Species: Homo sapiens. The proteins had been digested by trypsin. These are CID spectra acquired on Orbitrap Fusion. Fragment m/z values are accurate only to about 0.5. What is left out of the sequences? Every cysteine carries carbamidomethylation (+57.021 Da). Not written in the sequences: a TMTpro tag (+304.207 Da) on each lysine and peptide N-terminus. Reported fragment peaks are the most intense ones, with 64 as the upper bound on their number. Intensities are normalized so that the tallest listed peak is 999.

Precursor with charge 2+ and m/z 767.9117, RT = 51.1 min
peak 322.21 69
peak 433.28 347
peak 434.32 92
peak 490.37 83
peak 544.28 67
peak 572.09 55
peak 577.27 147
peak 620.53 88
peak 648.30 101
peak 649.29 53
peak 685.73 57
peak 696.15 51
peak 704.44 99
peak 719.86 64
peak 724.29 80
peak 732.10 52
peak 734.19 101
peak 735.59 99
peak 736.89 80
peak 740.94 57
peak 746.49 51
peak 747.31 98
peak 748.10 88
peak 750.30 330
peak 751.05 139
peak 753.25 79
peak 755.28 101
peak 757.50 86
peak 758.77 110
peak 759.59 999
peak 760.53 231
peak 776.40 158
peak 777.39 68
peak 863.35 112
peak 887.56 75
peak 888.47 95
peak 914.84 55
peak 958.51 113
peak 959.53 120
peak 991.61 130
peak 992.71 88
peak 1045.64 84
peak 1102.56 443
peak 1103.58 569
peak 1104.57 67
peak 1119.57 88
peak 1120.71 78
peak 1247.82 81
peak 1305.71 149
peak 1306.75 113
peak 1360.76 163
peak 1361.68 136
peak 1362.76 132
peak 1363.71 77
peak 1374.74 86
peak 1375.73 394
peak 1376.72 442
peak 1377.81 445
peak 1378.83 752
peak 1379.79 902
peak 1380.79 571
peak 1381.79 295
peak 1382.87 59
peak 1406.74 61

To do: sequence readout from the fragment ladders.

The neutral mass of the precursor (m/z 767.9117, 2+) is 1533.809 Da.

y-ion series, C-terminus onward, starting at 19.018 (water plus a proton):
y 544.28: +525.26 = a gap of unknown composition
y 887.56: +343.28 = a gap of unknown composition
y 958.51: +70.95 = A
y 1045.64: +87.13 = S
y 1102.56: +56.92 = G
From the final y ion to the full peptide (MH+): 432.26 = Q with the terminal +304.21

We read the b series from the N-terminus, starting from a proton (1.007):
b1 433.28: +432.27 = Q with the terminal +304.21
b2 490.37: +57.09 = G
b3 577.27: +86.90 = S
b4 648.30: +71.03 = A
b5 776.40: +128.10 = Q
b6 863.35: +86.95 = S
b7 991.61: +128.26 = Q
b8 1119.57: +127.96 = Q
b10 1360.76: +241.19 = possibly L/I + Q (order not shown)
Going from the last b ion to the whole peptide (MH+ minus water): 156.05 = R

Result: QGSAQSQQ(241.19 Da)R, incomplete where a mass is shown.

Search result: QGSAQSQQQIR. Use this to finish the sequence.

241.19 = QI (calculated 241.143)
The whole peptide comes to 1533.818 Da, against 1533.809 measured.

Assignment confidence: high, 99%
Peaks accounted for: b1 (433.28), b1 isotope (434.32), b2 (490.37), y4 (544.28), b3 (577.27), b4 (648.30), b4 isotope (649.29), p-H2O 2+ (758.77), b5 (776.40), b5 isotope (777.39), b6 (863.35), y7 (887.56), y8 (958.51), b7 (991.61), b7 isotope (992.71), y9 (1045.64), y10 (1102.56), b8 (1119.57), b8 isotope (1120.71), b10 (1360.76), b10 isotope (1361.68)